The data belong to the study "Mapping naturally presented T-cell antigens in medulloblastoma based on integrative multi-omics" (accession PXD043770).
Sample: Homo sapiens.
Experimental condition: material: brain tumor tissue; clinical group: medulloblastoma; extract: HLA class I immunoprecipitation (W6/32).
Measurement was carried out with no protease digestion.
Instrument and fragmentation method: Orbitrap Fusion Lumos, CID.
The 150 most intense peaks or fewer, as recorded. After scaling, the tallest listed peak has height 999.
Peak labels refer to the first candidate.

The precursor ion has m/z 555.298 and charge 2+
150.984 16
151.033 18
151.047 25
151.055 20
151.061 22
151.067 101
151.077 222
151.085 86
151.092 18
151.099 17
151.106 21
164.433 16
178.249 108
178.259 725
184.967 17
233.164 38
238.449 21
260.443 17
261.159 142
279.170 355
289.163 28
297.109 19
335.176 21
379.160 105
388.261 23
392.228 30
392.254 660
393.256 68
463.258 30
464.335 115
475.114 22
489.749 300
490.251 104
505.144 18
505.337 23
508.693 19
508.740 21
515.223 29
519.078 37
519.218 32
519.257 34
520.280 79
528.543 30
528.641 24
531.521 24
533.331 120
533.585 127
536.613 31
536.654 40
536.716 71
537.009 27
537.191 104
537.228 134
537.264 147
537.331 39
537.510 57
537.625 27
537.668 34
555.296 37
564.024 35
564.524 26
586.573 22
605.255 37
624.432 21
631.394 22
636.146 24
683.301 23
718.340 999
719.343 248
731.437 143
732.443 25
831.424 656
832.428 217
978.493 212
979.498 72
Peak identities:
279.170 → y(2) +FL
392.254 → y(3) +I
505.337 → y(4) +I
731.437 → y(6) +PE
379.160 → b(3) +SQY
605.255 → b(5) +PE
718.340 → b(6) +I
831.424 → b(7) +I
978.493 → b(8) +F
261.159 → y(2)-18
555.296 → prec^2
393.256 → y(3) 13C
719.343 → b(6) 13C
732.443 → y(6) 13C
832.428 → b(7) 13C
979.498 → b(8) 13C
First choice: SQYPEIIFL
Certainty: very high
Other candidates: none close
Modifications: none
Elemental formula: C54H80N10O15
Explained intensity: 52%
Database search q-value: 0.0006
Taxon: Homo sapiens
Residues the ladder does not order: S1-Y3, P4-E5